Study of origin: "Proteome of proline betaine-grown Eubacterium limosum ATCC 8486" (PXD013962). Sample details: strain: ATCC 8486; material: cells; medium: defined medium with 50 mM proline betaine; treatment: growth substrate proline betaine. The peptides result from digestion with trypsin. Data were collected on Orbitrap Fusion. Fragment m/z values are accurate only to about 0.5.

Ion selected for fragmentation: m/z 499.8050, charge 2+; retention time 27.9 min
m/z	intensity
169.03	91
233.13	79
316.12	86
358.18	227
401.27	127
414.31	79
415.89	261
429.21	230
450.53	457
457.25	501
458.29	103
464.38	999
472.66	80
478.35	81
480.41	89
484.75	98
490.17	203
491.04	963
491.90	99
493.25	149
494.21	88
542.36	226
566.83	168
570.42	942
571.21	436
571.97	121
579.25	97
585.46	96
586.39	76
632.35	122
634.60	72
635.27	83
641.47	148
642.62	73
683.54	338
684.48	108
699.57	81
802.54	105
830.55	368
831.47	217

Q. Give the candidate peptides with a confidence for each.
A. APFLIVNPK (secure)

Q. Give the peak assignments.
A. y3+ at 358.18, y4+ at 457.25, y5+ at 570.42, y6+ at 683.54, y7+ at 830.55, y7++ at 415.89, y8++ at 464.38, b2+ at 169.03, b3+ at 316.12, b4+ at 429.21, b5+ at 542.36, b6+ at 641.47, a4+ at 401.27, prec-H2O++ at 491.04, y4+ 13C at 458.29, b6+ 13C at 642.62, y6+ 13C at 684.48, y7+ 13C at 831.47

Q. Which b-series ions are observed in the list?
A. b2, b3, b4, b5 and b6.